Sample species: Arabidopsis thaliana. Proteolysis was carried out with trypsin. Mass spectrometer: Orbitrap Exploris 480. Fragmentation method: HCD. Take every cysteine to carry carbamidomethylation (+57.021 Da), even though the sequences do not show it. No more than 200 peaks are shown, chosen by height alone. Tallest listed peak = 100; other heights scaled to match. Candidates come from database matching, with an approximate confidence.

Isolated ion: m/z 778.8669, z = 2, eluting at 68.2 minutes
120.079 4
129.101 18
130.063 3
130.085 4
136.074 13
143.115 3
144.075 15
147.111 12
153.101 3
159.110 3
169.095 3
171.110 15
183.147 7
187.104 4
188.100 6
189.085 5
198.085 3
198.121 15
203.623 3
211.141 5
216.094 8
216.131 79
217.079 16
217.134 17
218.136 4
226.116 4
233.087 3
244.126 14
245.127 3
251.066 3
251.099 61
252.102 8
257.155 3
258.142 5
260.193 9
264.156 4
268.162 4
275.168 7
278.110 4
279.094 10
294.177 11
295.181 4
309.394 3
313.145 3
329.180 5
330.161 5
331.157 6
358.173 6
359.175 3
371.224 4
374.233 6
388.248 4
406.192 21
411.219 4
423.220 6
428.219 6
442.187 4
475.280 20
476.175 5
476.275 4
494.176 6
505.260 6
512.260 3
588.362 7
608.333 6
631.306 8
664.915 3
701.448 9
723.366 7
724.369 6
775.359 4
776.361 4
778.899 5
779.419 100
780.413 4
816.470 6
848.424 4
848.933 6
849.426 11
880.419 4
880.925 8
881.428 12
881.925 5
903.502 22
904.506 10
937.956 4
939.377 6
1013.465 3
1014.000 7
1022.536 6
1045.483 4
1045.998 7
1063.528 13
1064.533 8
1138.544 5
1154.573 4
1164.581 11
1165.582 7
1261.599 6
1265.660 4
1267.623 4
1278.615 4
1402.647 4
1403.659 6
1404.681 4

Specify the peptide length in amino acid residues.
It contains 13 residues.

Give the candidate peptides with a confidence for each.
DYNTCSDLLSQLK 99%

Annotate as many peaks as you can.
129.101,y1-H2O
130.085,y1-NH3
136.074,Y immonium
147.111,y1
251.099,a2
252.102,a2 M+1
260.193,y2
279.094,b2
329.180,internal LSQ
371.224,y3-NH3
388.248,y3
475.280,y4
476.175,b4-H2O
494.176,b4
588.362,y5
631.306,y11-NH3^2
701.448,y6
816.470,y7
903.502,y8
904.506,y8 M+1
1063.528,y9
1064.533,y9 M+1
1164.581,y10
1165.582,y10 M+1
1261.599,y11-NH3
1278.615,y11

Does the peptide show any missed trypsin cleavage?
No site was missed.

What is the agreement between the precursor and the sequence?
The calculated m/z is 778.8667, so the error is +0.3 ppm.

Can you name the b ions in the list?
b2 and b4.

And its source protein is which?
26S proteasome non-ATPase regulatory subunit 8 homolog A (RPN12A, Q9SGW3), residues 23 to 35 (other genes whose proteins hold it: 1).